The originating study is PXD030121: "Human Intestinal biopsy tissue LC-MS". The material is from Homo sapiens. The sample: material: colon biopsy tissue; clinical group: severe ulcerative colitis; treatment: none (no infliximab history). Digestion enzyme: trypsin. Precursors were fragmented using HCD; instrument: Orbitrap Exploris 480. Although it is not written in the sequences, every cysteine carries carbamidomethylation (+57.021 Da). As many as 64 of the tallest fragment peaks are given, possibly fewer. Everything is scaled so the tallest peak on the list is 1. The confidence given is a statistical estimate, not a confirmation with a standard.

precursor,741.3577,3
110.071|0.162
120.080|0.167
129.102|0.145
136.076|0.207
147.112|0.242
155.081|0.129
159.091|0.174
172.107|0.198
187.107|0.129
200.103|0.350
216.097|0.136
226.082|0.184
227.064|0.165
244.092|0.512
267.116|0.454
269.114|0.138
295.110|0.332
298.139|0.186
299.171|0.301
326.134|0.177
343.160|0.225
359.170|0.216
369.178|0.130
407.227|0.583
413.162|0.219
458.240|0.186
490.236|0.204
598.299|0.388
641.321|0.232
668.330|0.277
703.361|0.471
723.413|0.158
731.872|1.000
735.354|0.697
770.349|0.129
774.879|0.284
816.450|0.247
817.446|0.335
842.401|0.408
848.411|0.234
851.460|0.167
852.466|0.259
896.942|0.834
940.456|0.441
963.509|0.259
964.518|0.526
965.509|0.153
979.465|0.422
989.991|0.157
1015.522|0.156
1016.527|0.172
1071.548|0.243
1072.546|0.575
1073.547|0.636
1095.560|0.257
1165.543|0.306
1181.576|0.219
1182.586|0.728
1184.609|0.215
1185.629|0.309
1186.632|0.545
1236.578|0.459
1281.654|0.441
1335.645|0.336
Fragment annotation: 147.112 y1, 407.227 y3, 842.401 y7, 979.465 y8, 490.236 y8++, 1165.543 y9, 1236.578 y10, 1335.645 y11, 668.330 y11++, 774.879 y13++, 848.411 y14++, 896.942 y15++, 940.456 y16++, 989.991 y17++, 244.092 b2, 343.160 b3, 129.102 y1-H2O, 226.082 b2-H2O, 227.064 b2-NH3, 326.134 b3-NH3, 413.162 b4-NH3, 770.349 b7-H2O, 216.097 a2, 735.354 p-H2O+++, 187.107 int(VS), 359.170 int(PFN), 458.240 int(PFNV), 110.071 H immonium, 120.080 F immonium, 136.076 Y immonium, 159.091 W immonium
Proposed peptide: QDVSPFNVVAWHGNYTPYK (prob. 99%)
Formula: C104H144N26O29; Theoretical neutral mass: 2221.0593 Da; Precursor error: -3.6 ppm; Intensity explained: 45%; Backbone bonds with an ion: 12 of 18; Protein: Homogentisate 1,2-dioxygenase (HGD, Q93099); Protein positions: 258-276; Stretches of unproven order: Q1-D2, N7-V8, G13-T16, P17-Y18